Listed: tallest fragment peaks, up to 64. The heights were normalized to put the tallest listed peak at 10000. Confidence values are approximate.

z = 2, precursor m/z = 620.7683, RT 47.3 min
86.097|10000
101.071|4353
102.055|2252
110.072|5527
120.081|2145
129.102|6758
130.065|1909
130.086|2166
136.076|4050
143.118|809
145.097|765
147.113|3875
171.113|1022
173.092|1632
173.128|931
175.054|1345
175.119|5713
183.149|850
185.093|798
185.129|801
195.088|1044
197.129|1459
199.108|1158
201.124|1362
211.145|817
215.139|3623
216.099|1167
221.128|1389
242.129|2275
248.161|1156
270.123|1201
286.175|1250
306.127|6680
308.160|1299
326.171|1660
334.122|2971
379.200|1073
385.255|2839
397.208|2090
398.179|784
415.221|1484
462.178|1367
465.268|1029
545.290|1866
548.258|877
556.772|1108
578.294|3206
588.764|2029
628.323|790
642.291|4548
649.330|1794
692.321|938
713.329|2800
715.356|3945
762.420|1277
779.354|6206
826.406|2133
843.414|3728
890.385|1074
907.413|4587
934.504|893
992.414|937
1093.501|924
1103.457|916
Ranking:
1. M[Oxidation]WQSM[Oxidation]C[Carbamidomethyl]PLR: very high, 99%
Modified residues: oxidation on M1, oxidation on M5 and carbamidomethylation on C6; Molecular formula: C51H81N15O15S3; Monoisotopic mass: 1239.5199 Da; Error: +1.8 ppm; Matched intensity: 43%; Bonds covered: 7 of 8; Protein match: U5 small nuclear ribonucleoprotein 200 kDa helicase (SNRNP200, O75643); Protein positions: 1122-1130; Species: Homo sapiens; Residues whose order the peaks leave open: P7-L8
Assignments:
86.097	Imm-L/I
101.071	Imm-Q
175.119	y1
270.123	b2-CH4SO
306.127	a2
334.122	b2
385.255	y3
398.179	b3-CH4SO
462.178	b3
545.290	y4
588.764	precursor-CH4SO^2
628.323	y5-CH4SO
692.321	y5
715.356	y6-CH4SO
779.354	y6
843.414	y7-CH4SO
890.385	y7-NH3
907.413	y7
1093.501	y8

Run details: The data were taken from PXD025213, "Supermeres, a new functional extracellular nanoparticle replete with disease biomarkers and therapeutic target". Sample: Homo sapiens. Digestion of the proteins employed trypsin. Run on Q Exactive Plus, fragmented with HCD.